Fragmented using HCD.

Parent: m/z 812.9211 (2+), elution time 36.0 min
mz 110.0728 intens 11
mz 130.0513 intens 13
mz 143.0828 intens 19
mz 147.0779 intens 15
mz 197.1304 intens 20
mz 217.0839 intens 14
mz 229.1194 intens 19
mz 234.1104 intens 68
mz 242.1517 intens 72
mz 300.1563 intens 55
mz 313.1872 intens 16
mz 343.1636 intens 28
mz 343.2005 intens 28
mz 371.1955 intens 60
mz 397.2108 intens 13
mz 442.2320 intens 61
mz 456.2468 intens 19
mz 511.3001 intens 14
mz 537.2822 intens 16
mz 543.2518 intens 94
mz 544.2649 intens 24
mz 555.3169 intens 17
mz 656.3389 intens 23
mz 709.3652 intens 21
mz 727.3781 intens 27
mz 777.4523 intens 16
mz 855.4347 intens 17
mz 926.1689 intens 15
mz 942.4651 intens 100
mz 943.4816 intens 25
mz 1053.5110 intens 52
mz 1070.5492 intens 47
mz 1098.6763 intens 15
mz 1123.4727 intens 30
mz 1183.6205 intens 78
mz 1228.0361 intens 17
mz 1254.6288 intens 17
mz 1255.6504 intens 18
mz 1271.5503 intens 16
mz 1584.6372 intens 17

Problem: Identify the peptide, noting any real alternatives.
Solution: AAVEALQSQALHATSQ
Confidence in the match: very high, 99%

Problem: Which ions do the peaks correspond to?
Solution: 110.0728 [imm H]; 130.0513 [y1-NH3]; 143.0828 [b2]; 147.0779 [y1]; 217.0839 [y2-NH3]; 229.1194 [int VE]; 234.1104 [y2]; 242.1517 [b3]; 300.1563 [int AVE]; 313.1872 [int ALQ]; 343.2005 [a4]; 371.1955 [b4]; 442.2320 [b5]; 543.2518 [y5]; 555.3169 [b6]; 656.3389 [y6]; 709.3652 [y7-H2O]; 727.3781 [y7]; 855.4347 [y8]; 942.4651 [y9]; 1053.5110 [y10-NH3]; 1183.6205 [y11]

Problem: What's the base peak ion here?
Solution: The ion y9 gives the peak at m/z 942.4651; it corresponds to the last 9 residues (SQALHATSQ), charge 1+.